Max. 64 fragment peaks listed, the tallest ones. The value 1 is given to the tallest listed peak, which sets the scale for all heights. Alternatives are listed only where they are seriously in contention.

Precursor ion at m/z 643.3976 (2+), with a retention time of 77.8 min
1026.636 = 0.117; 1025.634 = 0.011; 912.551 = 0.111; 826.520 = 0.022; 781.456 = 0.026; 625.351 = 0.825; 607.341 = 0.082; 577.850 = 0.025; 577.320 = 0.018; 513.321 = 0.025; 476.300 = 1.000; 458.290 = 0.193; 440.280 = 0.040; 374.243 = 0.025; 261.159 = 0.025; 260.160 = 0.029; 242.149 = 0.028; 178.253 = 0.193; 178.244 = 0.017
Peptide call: FLLPKVQSIQL
Match confidence: 0.90
Chemical formula: C62H104N14O15; Monoisotopic mass: 1284.7806 Da; Error: +0.1 ppm; Matched intensity: 15%; Cleavages seen: 5 of 10; From protein: Transmembrane protein 131-like (TMEM131L, A2VDJ0); Protein positions: 206-216; Organism: Homo sapiens; Neutral mass: 1284.781 Da; Residues whose order the peaks leave open: F1-L2, P4-Q7, S8-I9
Fragment ions: b9 (1026.636), y8 (912.551), y2 (260.160), y2-H2O (242.149), b10++ (577.850), b3 (374.243), y9++ (513.321), b2 (261.159), b7 (826.520), y9 (1025.634)

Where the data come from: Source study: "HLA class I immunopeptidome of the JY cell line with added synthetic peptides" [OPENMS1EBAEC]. Origin (species): Homo sapiens. The analysis was done without digesting the sample with a protease. Peptides were fragmented with CID.